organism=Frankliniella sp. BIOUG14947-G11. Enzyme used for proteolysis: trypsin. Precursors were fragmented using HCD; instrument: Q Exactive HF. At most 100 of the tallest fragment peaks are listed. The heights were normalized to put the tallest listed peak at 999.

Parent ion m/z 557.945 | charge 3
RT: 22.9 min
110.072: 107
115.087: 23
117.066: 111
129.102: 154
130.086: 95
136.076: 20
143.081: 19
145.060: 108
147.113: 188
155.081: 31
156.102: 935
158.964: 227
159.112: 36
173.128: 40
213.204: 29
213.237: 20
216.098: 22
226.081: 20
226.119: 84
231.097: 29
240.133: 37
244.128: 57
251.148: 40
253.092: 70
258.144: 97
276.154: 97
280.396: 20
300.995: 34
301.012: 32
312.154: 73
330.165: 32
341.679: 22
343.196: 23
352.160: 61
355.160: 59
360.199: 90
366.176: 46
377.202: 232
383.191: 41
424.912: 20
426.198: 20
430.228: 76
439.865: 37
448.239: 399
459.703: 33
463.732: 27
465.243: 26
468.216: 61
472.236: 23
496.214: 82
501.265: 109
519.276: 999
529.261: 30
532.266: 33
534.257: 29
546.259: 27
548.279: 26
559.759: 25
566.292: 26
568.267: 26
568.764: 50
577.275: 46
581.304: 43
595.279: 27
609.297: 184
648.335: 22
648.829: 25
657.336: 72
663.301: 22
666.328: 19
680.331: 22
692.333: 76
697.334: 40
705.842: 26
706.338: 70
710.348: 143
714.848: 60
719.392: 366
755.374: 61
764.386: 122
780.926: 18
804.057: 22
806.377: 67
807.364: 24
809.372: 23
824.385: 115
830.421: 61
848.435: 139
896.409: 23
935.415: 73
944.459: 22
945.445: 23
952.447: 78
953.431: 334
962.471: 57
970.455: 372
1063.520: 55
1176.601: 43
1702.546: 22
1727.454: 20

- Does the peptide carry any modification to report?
  Modified: yes (lactylation on K10).

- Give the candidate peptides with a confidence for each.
  GSVDHLTNEK(+72.02)AATEK [90%]

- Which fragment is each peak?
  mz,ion
110.072,Imm-H
115.087,int AA-CO
117.066,a2
129.102,y1-H2O
130.086,y1-NH3
143.081,int AA
145.060,b2
147.113,y1
216.098,int TN
226.119,b3-H2O
231.097,int TE
244.128,b3
251.148,int HL
253.092,int DH
258.144,y2-H2O
276.154,y2
312.154,int EK(+72.02)-H2O
330.165,int EK(+72.02)
343.196,int K(+72.02)AA
352.160,int VDH
360.199,y6++
366.176,int DHL
377.202,y3
430.228,y4-H2O
448.239,y4
465.243,int VDHL
468.216,b9-H2O++
472.236,int EK(+72.02)AA
496.214,b5
501.265,y5-H2O
519.276,y5
532.266,y9++
568.267,b10-H2O++
568.764,b10-NH3++
577.275,b10++
581.304,a6
609.297,b6
648.335,y11-H2O++
648.829,y11-NH3++
657.336,y11++
692.333,b7-H2O
705.842,y12-H2O++
706.338,y12-NH3++
710.348,b7
714.848,y12++
719.392,y6
755.374,y13-H2O++
764.386,y13++
806.377,b8-H2O
807.364,b8-NH3
824.385,b8
830.421,y7-H2O
848.435,y7
935.415,b9-H2O
944.459,y8-H2O
945.445,y8-NH3
953.431,b9
962.471,y8
1063.520,y9
1176.601,y10